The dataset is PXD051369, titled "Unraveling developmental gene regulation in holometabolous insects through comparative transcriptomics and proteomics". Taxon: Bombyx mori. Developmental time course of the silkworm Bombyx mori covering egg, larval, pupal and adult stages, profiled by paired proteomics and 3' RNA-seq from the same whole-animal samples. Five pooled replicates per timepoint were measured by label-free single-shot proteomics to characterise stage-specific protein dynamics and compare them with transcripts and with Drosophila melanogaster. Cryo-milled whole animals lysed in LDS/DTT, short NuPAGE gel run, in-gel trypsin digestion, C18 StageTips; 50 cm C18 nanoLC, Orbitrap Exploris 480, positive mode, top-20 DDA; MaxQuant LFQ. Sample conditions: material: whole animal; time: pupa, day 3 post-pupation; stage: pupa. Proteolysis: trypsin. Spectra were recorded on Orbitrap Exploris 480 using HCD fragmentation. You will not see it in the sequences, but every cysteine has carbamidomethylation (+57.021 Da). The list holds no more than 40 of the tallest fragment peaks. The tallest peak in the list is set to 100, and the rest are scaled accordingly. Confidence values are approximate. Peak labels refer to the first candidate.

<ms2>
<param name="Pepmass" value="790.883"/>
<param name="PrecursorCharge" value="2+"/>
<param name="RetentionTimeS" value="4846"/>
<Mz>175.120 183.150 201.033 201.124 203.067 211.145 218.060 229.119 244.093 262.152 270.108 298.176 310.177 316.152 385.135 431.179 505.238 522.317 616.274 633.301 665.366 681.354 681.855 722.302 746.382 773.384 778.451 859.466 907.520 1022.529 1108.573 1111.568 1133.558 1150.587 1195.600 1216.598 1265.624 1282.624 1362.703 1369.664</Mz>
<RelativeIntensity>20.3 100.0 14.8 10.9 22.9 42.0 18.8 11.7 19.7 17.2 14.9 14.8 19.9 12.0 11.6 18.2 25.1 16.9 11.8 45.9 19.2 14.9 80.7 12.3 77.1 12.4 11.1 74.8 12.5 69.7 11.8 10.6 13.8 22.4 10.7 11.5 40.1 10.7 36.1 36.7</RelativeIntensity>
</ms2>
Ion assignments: y6 = 746.382, y7 = 859.466, y8 = 1022.529, y5 = 633.301, y10 = 1265.624, y4 = 505.238, b2 = 203.067, y9 = 1150.587, y1 = 175.120, int. DQ = 244.093, b4 = 431.179, y2 = 262.152, y9-17 = 1133.558, b6 = 722.302, b3 = 316.152, y5-17 = 616.274, int. DL = 229.119, int. DL-28 = 201.124
Potential peptides:
1. SDLDQYLLQNESR (prob. 99%)
Molecular formula: C66H105N19O26
Explained intensity: 50%
Bonds covered: 10 of 12
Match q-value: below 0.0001
Neutral mass: 1579.751 Da
Residues whose order the peaks leave open: S1-D2, N10-E11